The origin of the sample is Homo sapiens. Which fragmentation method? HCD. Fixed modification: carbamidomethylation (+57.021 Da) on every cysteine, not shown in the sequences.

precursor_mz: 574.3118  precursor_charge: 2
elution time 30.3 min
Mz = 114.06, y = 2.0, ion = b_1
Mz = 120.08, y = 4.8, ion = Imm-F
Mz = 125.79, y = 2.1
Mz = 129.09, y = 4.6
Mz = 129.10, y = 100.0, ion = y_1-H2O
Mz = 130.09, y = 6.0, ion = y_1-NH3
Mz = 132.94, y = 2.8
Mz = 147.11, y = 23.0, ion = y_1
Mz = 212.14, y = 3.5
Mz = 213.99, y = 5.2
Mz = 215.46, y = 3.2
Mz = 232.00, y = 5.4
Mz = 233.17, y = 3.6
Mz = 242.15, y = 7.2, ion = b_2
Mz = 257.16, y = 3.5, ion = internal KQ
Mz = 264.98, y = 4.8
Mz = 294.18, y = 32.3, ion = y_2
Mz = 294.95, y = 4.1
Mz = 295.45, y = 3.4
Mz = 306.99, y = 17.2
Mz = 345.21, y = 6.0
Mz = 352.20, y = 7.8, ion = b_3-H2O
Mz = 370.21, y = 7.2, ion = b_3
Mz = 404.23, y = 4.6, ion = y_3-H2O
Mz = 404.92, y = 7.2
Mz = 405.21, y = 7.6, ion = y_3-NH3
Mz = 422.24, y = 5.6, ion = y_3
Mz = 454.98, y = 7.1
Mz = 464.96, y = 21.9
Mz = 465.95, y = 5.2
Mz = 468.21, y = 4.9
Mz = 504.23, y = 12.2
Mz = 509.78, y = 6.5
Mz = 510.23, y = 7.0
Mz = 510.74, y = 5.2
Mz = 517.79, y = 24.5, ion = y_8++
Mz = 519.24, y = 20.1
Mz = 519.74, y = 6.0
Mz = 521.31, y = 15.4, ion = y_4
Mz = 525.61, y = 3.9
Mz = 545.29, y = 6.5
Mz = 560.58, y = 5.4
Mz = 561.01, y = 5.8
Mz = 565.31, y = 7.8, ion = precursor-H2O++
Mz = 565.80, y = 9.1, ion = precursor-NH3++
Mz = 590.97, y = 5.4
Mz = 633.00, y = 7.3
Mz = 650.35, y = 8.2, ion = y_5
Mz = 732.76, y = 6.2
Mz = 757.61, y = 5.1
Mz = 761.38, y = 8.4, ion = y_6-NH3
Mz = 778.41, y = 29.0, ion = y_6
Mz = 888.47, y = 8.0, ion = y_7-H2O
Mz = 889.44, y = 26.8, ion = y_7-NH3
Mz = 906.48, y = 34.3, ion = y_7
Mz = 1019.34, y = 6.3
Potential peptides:
- (+42.01)-AKQQEVQFK: secure
Mods: acetylation on the N-terminus; Calculated mass: 1146.6033 Da; Precursor error: +5.0 ppm; Matched intensity: 63%; Bond coverage: 8 of 8